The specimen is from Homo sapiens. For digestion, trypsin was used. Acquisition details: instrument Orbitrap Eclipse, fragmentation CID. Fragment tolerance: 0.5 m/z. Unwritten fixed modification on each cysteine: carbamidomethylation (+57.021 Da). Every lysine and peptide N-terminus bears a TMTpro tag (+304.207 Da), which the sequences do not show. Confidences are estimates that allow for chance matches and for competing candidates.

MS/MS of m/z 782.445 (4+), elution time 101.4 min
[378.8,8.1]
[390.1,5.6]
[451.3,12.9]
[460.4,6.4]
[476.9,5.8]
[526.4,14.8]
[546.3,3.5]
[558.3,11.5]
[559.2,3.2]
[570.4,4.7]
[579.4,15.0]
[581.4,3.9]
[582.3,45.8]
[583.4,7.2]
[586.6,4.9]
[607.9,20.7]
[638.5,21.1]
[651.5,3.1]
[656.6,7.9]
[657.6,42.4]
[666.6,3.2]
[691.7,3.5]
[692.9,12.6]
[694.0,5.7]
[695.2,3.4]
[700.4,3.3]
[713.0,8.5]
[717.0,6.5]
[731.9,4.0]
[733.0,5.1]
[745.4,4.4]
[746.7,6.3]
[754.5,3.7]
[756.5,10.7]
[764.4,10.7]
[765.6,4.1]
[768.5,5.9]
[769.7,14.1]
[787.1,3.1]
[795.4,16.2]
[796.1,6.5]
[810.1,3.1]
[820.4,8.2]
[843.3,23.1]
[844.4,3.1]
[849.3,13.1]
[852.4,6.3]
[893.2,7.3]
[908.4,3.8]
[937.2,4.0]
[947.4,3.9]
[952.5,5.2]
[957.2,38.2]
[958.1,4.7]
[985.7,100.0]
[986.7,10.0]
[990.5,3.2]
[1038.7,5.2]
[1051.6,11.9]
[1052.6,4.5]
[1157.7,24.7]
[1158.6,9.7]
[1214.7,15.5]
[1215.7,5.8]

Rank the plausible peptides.
FLEEEVYPLLKPYESVMK [99%]

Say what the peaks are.
  451.3 y1
  526.4 b6++
  579.4 y7++
  582.3 y2
  583.4 y2 isotope
  607.9 b7++
  638.5 y11+++
  692.9 y12+++
  713.0 b9++
  768.5 y4
  769.7 b10++
  795.4 a4 or y8++
  952.5 b5
  957.2 y11++
  985.7 b11++
  1038.7 y12++
  1051.6 b6
  1052.6 b6 isotope
  1157.7 y7
  1158.6 y7 isotope
  1214.7 b7
  1215.7 b7 isotope